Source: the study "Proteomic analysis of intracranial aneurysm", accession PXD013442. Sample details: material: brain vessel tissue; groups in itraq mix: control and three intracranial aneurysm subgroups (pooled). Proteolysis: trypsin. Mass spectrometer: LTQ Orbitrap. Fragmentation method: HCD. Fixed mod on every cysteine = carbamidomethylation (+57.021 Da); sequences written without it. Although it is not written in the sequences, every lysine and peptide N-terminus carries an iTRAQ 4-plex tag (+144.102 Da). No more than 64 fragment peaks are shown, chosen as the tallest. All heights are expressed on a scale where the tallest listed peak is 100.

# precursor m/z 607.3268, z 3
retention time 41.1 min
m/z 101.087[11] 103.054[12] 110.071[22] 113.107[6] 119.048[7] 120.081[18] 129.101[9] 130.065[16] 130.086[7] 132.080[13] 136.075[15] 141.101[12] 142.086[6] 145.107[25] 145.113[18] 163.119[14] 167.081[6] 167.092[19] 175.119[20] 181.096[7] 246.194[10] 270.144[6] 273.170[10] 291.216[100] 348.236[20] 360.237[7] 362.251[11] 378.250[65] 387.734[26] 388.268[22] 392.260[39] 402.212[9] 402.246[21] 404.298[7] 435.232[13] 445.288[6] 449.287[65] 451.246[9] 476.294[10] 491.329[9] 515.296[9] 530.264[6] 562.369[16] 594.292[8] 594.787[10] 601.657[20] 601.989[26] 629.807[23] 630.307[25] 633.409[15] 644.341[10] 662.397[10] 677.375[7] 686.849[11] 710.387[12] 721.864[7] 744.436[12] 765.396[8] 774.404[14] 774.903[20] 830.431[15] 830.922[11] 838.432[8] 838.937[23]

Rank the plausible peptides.
QELEREEEALASK (high, 99%)

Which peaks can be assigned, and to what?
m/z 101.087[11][unknown] 103.054[12][unknown] 110.071[22][unknown] 113.107[6][unknown] 119.048[7][unknown] 120.081[18][unknown] 129.101[9][unknown] 130.065[16][unknown] 130.086[7][unknown] 132.080[13][unknown] 136.075[15][unknown] 141.101[12][unknown] 142.086[6][unknown] 145.107[25][unknown] 145.113[18][unknown] 163.119[14][unknown] 167.081[6][unknown] 167.092[19][unknown] 175.119[20][unknown] 181.096[7][unknown] 246.194[10][unknown] 270.144[6][unknown] 273.170[10][b1] 291.216[100][y1] 348.236[20][unknown] 360.237[7][y2-H2O] 362.251[11][unknown] 378.250[65][y2] 387.734[26][unknown] 388.268[22][unknown] 392.260[39][unknown] 402.212[9][b2] 402.246[21][unknown] 404.298[7][unknown] 435.232[13][unknown] 445.288[6][unknown] 449.287[65][y3] 451.246[9][unknown] 476.294[10][unknown] 491.329[9][unknown] 515.296[9][b3] 530.264[6][unknown] 562.369[16][y4] 594.292[8][b8 2+] 594.787[10][unknown] 601.657[20][parent-NH3 3+] 601.989[26][parent-NH3 3+ isotope] 629.807[23][b9 2+] 630.307[25][b9 2+ isotope] 633.409[15][y5] 644.341[10][b4] 662.397[10][unknown] 677.375[7][unknown] 686.849[11][unknown] 710.387[12][unknown] 721.864[7][b11 2+] 744.436[12][y6-H2O] 765.396[8][b12 2+] 774.404[14][y12 2+] 774.903[20][y12 2+ isotope] 830.431[15][unknown] 830.922[11][unknown] 838.432[8][unknown] 838.937[23][unknown]

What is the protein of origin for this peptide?
Smoothelin (SMTN, P53814), residues 40 to 52.

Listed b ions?
b1, b2, b3, b4, b8, b9, b11 and b12.

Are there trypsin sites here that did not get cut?
The missed-cleavage count is 1, with no cut after R5.